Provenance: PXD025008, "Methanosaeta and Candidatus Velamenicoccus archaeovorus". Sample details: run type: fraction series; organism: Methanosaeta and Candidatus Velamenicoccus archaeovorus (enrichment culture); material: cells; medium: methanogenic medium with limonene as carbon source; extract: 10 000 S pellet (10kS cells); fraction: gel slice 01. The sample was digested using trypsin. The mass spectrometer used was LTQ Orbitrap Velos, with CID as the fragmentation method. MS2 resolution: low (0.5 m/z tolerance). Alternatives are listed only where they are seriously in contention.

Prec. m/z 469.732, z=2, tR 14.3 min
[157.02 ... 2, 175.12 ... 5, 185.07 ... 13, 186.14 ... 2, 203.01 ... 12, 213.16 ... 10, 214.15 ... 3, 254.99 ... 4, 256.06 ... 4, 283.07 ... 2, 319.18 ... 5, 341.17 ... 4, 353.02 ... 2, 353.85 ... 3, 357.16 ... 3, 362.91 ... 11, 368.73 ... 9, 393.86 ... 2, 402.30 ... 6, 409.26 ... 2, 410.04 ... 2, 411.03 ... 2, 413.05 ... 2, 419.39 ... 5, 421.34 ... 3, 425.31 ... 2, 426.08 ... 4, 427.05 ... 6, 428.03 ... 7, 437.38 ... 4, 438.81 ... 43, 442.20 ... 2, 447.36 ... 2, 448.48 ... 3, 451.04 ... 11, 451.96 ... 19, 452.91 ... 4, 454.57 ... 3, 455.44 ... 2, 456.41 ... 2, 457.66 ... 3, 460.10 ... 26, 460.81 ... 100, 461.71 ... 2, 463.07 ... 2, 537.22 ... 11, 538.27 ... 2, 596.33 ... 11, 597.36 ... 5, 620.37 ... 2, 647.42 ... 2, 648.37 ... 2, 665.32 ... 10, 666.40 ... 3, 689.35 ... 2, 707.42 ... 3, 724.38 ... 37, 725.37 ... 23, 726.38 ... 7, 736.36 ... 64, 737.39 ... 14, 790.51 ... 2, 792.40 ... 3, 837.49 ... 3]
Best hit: TTAQAFGDK, probability 99%
Modified residues: none | Molecular formula: C40H63N11O15 | Calculated monoisotopic mass: 937.4505 Da | Bonds covered: 6 of 8 | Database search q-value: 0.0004 | Stretches of unproven order: A5-F6, G7-D8
Labelled peaks:
[157.02 ... 2 [unknown], 175.12 ... 5 [a2], 185.07 ... 13 [b2-H2O], 186.14 ... 2 [unknown], 203.01 ... 12 [b2], 213.16 ... 10 [unknown], 214.15 ... 3 [unknown], 254.99 ... 4 [unknown], 256.06 ... 4 [unknown], 283.07 ... 2 [unknown], 319.18 ... 5 [y3], 341.17 ... 4 [unknown], 353.02 ... 2 [unknown], 353.85 ... 3 [unknown], 357.16 ... 3 [unknown], 362.91 ... 11 [unknown], 368.73 ... 9 [y7^2], 393.86 ... 2 [unknown], 402.30 ... 6 [b4], 409.26 ... 2 [unknown], 410.04 ... 2 [unknown], 411.03 ... 2 [unknown], 413.05 ... 2 [unknown], 419.39 ... 5 [unknown], 421.34 ... 3 [unknown], 425.31 ... 2 [unknown], 426.08 ... 4 [unknown], 427.05 ... 6 [unknown], 428.03 ... 7 [unknown], 437.38 ... 4 [unknown], 438.81 ... 43 [unknown], 442.20 ... 2 [unknown], 447.36 ... 2 [unknown], 448.48 ... 3 [unknown], 451.04 ... 11 [unknown], 451.96 ... 19 [unknown], 452.91 ... 4 [unknown], 454.57 ... 3 [unknown], 455.44 ... 2 [unknown], 456.41 ... 2 [unknown], 457.66 ... 3 [unknown], 460.10 ... 26 [unknown], 460.81 ... 100 [parent-H2O^2], 461.71 ... 2 [unknown], 463.07 ... 2 [unknown], 537.22 ... 11 [y5], 538.27 ... 2 [y5 isotope], 596.33 ... 11 [unknown], 597.36 ... 5 [unknown], 620.37 ... 2 [b6], 647.42 ... 2 [unknown], 648.37 ... 2 [unknown], 665.32 ... 10 [y6], 666.40 ... 3 [y6 isotope], 689.35 ... 2 [unknown], 707.42 ... 3 [unknown], 724.38 ... 37 [unknown], 725.37 ... 23 [unknown], 726.38 ... 7 [unknown], 736.36 ... 64 [y7], 737.39 ... 14 [y7 isotope], 790.51 ... 2 [unknown], 792.40 ... 3 [b8], 837.49 ... 3 [y8]]